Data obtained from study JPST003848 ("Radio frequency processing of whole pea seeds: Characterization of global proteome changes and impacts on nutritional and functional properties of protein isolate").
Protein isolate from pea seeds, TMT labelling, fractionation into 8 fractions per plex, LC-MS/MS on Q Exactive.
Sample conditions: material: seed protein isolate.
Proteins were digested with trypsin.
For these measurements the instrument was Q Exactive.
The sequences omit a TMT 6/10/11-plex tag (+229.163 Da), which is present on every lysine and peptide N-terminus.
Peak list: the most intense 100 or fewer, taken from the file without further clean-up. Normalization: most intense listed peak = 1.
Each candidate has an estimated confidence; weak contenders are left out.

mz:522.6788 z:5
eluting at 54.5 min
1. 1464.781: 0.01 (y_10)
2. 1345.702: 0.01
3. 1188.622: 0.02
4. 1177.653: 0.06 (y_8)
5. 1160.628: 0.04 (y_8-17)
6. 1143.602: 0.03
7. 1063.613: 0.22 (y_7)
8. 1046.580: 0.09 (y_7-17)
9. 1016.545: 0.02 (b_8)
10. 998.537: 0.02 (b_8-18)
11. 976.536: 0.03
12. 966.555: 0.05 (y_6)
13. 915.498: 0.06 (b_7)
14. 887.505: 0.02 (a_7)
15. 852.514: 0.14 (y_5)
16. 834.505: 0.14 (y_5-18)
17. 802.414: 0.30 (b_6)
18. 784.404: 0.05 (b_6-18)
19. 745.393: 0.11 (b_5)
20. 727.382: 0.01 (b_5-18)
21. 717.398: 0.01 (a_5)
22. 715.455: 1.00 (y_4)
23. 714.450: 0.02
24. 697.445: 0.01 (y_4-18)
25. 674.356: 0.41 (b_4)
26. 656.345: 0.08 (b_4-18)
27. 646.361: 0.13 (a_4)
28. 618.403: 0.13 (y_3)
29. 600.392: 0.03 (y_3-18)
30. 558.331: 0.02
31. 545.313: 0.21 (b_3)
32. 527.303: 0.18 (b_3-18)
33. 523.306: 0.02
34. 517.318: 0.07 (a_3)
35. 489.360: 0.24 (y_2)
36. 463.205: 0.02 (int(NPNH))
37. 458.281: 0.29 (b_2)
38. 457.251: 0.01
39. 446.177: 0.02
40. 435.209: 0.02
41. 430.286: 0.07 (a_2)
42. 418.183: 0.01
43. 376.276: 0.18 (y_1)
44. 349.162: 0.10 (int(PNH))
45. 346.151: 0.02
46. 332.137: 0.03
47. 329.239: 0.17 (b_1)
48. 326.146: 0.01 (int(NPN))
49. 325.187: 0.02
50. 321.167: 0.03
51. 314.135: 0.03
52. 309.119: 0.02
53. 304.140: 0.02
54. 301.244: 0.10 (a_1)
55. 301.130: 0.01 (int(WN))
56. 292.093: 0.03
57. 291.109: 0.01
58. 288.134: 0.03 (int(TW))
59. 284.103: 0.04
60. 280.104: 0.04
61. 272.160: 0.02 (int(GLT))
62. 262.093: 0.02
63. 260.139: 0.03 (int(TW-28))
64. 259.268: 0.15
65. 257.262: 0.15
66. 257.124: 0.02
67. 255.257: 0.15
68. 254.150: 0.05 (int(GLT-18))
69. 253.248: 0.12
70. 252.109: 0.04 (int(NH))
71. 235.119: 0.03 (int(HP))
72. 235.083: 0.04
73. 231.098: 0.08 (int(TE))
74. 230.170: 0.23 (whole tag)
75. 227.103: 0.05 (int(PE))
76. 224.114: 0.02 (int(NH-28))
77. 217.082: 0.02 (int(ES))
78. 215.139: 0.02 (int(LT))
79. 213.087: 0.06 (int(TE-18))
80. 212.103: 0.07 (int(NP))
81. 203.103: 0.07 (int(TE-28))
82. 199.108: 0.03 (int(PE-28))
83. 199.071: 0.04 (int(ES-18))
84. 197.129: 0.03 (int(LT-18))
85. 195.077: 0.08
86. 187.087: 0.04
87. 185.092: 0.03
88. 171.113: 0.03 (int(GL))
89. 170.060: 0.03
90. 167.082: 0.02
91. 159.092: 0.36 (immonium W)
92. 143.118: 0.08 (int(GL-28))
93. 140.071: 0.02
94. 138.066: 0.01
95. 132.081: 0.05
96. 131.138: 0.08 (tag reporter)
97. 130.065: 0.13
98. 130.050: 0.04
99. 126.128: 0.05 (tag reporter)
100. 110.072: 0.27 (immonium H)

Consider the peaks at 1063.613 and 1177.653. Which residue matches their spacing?
It works out to 114.040, which fits asparagine (N) (residue mass 114.043).

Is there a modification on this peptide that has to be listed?
No, none.

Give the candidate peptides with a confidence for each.
VESEAGLTETWNPNHPELK [near certain]

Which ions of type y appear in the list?
y1, y2, y3, y4, y5, y6, y7, y8 and y10.

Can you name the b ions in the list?
b1, b2, b3, b4, b5, b6, b7 and b8.